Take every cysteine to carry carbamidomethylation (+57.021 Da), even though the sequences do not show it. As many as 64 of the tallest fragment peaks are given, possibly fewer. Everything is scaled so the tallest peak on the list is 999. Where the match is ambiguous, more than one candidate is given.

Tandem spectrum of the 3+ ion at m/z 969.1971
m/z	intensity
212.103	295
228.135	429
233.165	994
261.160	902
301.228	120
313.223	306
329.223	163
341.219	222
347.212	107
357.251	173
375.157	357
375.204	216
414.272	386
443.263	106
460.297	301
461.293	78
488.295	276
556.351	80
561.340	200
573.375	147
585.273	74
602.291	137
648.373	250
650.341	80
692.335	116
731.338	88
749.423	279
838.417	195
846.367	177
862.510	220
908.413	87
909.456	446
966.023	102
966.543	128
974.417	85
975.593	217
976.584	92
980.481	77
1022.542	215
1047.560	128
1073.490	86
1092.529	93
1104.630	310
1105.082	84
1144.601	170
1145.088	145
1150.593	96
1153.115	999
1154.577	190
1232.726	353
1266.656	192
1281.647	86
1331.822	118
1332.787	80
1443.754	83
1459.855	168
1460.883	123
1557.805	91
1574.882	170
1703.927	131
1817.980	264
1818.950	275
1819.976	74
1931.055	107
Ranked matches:
* IFIGGLPNYLNEDQVKELLTSFGPLK (confidence 0.99)
Molecular formula: C136H213N31O39
Precursor error: +2.0 ppm
Share of listed intensity explained: 60%
Backbone bonds with an ion: 17 of 25
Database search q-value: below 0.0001
Protein: Splicing factor U2AF subunit (DPMN_024274, A0A9D4RC58)
Location: 244-269
Interpreted peaks:
ion	m/z
PN internal	212.103
LN internal	228.135
a2	233.165
b2	261.160
IGGL internal	341.219
y3	357.251
FIGG internal	375.204
y4	414.272
y5	561.340
PNYLN internal	602.291
y6	648.373
PNYLNE internal	731.338
y7	749.423
y8	862.510
y17 2+	966.023
y9	975.593
b18 2+	1022.542
y18 2+	1047.560
y10	1104.630
y20-NH3 2+	1144.601
y20 2+	1153.115
y11	1232.726
y13	1459.855
y14	1574.882
y15	1703.927
y16	1817.980
y17	1931.055
Probably co-isolated: EKLCYVALDFEQEMQIASTSSSLEK [z=3] - y6 650.341, y8 838.417, y9 909.456, y11 1150.593, y12 1281.647

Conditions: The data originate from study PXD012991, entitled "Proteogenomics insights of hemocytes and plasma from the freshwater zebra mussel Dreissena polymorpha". Species sampled: Dreissena polymorpha. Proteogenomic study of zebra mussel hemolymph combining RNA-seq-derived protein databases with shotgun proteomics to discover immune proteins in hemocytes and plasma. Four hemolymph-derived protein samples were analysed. The digest was prepared with trypsin. Note that the instrument was Q Exactive.